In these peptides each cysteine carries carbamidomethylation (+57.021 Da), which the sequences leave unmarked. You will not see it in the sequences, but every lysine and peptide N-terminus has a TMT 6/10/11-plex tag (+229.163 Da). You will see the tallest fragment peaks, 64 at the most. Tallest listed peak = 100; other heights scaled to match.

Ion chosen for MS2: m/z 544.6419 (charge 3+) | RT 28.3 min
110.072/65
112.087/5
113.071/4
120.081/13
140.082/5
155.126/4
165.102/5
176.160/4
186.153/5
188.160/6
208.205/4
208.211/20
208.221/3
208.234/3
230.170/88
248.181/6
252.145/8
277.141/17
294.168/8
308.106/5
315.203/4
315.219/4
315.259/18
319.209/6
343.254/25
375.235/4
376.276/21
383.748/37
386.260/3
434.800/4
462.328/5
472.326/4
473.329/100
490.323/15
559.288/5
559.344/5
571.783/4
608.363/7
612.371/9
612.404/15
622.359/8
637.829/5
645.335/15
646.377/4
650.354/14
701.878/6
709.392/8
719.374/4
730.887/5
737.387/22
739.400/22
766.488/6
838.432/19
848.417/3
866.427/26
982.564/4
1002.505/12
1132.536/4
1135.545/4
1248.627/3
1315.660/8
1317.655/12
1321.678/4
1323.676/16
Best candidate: LFCSEHRPK, probability 0.99
Modifications: only the fixed ones; Theoretical neutral mass: 1630.9019 Da; Precursor mass error: +1.2 ppm; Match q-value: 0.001; Protein: High mobility group protein B2 (HMGB2, P26583); Protein positions: 104-112; Neutral mass: 1630.904 Da; Termini: one end was not made by the enzyme; Order taken from the database: none
Fragment matches: 110.072 Imm-H; 112.087 Imm-R-17; 120.081 Imm-F; 230.170 whole tag; 294.168 internal HR; 308.106 internal FC; 315.219 y3^2+; 315.259 a1; 343.254 b1; 375.235 y4-17^2+; 376.276 y1; 383.748 y4^2+; 462.328 a2; 473.329 y2; 490.323 b2; 571.783 b7-17^2+; 612.404 y3-17; 622.359 a3; 645.335 y8^2+; 650.354 b3; 709.392 a4; 719.374 b4-18; 737.387 b4; 766.488 y4; 838.432 a5; 848.417 b5-18; 866.427 b5; 982.564 y6

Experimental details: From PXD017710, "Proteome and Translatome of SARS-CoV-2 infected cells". The sample was sourced from Homo sapiens. The sample: run type: fraction series; material: cells; fraction: 8. Proteins were cut into peptides with trypsin. Data were collected with HCD fragmentation on Q Exactive HF.